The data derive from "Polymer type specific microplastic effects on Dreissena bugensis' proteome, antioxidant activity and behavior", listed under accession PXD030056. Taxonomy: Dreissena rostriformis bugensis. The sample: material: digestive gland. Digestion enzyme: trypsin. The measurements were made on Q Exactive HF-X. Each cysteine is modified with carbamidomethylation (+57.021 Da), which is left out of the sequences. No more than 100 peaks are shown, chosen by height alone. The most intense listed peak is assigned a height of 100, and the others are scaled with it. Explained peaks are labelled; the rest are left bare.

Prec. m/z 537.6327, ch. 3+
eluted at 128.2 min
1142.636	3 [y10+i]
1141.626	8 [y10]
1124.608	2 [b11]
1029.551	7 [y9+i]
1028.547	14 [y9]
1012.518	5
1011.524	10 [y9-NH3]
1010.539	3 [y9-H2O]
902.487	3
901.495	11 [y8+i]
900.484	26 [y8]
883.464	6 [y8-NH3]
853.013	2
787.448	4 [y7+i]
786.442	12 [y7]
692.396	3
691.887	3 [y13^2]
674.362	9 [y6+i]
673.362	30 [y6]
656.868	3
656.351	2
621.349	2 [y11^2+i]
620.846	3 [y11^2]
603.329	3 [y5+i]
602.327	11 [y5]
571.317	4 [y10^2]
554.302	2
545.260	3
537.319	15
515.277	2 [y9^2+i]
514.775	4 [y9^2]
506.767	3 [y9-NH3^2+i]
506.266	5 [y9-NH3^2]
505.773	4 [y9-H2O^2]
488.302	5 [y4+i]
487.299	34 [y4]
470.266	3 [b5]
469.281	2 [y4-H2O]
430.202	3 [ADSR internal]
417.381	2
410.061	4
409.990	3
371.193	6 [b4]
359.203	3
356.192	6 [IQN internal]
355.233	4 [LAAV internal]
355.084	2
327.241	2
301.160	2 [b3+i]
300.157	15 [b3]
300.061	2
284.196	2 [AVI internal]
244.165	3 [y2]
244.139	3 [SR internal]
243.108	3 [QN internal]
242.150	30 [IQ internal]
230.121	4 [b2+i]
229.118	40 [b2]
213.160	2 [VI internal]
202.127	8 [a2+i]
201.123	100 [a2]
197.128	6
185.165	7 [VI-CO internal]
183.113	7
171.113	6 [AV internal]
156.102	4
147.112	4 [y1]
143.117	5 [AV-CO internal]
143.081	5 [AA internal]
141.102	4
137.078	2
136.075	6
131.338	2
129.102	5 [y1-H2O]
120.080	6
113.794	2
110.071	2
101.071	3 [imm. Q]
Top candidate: DLAAVIQNIADSRPK
Certainty: 99%
Precursor mass error: -1.5 ppm; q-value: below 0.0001; Protein: Adenylate kinase 7 (DPMN_102032, A0A9D4LKD8); Residues: 249-263; Measured neutral mass: 1609.876 Da